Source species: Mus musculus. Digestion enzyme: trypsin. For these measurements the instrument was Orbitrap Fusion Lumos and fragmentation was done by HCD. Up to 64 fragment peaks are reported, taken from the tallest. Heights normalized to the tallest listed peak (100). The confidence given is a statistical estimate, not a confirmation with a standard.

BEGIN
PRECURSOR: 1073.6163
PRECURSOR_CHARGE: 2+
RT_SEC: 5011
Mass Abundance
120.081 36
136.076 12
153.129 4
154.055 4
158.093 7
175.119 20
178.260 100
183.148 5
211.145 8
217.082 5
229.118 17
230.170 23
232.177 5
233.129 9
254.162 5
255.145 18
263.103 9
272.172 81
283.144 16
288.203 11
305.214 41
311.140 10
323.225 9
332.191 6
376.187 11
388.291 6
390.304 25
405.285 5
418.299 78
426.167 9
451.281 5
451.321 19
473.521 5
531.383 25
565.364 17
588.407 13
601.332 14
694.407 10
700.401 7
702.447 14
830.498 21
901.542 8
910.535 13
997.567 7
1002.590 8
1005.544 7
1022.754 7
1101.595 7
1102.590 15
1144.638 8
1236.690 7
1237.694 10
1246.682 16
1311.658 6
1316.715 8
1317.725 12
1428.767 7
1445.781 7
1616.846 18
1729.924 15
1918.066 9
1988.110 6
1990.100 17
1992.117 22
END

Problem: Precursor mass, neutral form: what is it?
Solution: Mass (neutral) 2145.218 Da, computed as (m/z − 1.00728) × 2.

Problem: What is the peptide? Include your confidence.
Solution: [TMTpro]-LLGNQATFSPIVTVEPR
Confidence: almost certain, 99%
Competing matches: none

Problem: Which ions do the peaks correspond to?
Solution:
mz,ion
175.119,y1
272.172,y2
601.332,y5
700.401,y6
910.535,y8
997.567,y9
1144.638,y10
1316.715,y12
418.299,b1
531.383,b2
588.407,b3
702.447,b4
830.498,b5
901.542,b6
1002.590,b7
1236.690,b9
158.093,y1-NH3
254.162,y2-H2O
255.145,y2-NH3
390.304,a1
183.148,internal PI-CO
211.145,internal PI
229.118,internal VE
120.081,immonium F
305.214,intact tag
1237.694,b9 M+1
1317.725,y12 M+1

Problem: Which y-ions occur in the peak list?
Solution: y1, y2, y5, y6, y8, y9, y10 and y12.